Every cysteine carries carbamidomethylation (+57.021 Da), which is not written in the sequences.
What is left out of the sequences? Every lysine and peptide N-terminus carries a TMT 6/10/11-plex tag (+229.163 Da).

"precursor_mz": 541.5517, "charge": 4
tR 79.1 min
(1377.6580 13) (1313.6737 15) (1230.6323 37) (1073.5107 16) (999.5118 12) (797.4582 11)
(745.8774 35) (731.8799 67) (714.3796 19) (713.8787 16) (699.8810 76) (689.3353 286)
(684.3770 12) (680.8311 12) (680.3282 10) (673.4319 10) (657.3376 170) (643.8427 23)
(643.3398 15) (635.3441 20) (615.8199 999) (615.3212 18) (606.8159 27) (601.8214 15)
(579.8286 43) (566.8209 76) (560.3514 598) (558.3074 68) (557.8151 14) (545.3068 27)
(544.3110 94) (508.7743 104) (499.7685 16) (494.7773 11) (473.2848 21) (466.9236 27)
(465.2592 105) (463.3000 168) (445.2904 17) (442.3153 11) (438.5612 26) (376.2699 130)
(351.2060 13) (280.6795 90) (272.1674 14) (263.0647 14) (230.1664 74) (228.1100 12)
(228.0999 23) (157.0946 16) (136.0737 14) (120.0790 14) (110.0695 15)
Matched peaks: 376.2699 y1 +K, 463.3000 y2 +S, 560.3514 y3 +P, 280.6795 y3^2, 673.4319 y4 +L, 545.3068 b3 +SLD, 351.2060 b4^2 +R, 465.2592 b6^2 +LD, 508.7743 b7^2 +S, 558.3074 b8^2 +V, 1230.6323 b9 +D, 615.8199 b9^2, 1377.6580 b10 +M[Oxidation], 689.3353 b10^2, 745.8774 b11^2 +L, 445.2904 y2-18, 272.1674 y3-17^2, 684.3770 b4-17, 797.4582 b5-17, 999.5118 b7-17, 499.7685 b7-18^2, 606.8159 b9-18^2, 1313.6737 b10-64, 680.3282 b10-18^2, 263.0647 internal DM[Oxidation], 230.1664 whole tag, 680.8311 b10-18^2+i
Likeliest peptide: SLDRLDSVDM[Oxidation]LLPSK (99%)
Modifications: oxidation on M10
Matched intensity: 77%
Cleavages seen: 11 of 14
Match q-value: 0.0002
From protein: Disks large-associated protein 4 (Dlgap4, B1AZP2)
Protein's organism: Mus musculus

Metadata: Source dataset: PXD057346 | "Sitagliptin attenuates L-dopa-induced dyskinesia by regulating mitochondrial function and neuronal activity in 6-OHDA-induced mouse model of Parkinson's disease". Biological source: Mus musculus. Conditions of this sample: run type: fraction series; material: striatum; mixed conditions: vehicle + L-dopa and sitagliptin + L-dopa; fraction: fraction 09. Digestion was done with trypsin. MS/MS on Orbitrap Exploris 240, fragmentation by HCD.